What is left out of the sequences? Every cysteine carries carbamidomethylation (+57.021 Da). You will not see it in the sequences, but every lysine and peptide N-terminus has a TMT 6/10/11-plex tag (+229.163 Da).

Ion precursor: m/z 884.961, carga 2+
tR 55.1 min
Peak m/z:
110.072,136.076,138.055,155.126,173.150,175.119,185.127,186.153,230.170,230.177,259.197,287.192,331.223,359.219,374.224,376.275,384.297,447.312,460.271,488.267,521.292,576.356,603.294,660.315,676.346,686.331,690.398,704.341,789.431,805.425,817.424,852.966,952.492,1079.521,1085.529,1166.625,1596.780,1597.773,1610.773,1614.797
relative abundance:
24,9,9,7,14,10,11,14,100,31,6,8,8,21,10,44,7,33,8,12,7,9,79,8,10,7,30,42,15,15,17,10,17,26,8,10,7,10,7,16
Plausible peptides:
1. GSNDTIFDNEAK: 0.99
Chemical formula: C70[13C]8H123N17[15N]2O27
Share of listed intensity explained: 68%
Cleavages seen: 11 of 11
Assigned peaks: 230.170 whole tag | 259.197 a1 | 287.192 b1 | 374.224 b2 | 376.275 y1 | 447.312 y2 | 460.271 a3 | 488.267 b3 | 576.356 y3 | 603.294 b4 | 676.346 a5 | 686.331 b5-18 | 690.398 y4 | 704.341 b5 | 789.431 a6 | 805.425 y5 | 817.424 b6 | 952.492 y6 | 1079.521 b8 | 1166.625 y8

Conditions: The sample originates from Homo sapiens. Human cells were infected with SARS-CoV-2 and their proteome and translatome were profiled at 2, 6, 10 and 24 hours after infection. Samples were multiplexed with TMT labelling, with a bridge channel of control sample, and the pooled multiplex was fractionated by high-pH reversed-phase chromatography. Sample details: run type: fraction series; material: cells; fraction: 2. Enzyme: trypsin. Mass spectrometer: Q Exactive HF. Fragmentation method: HCD.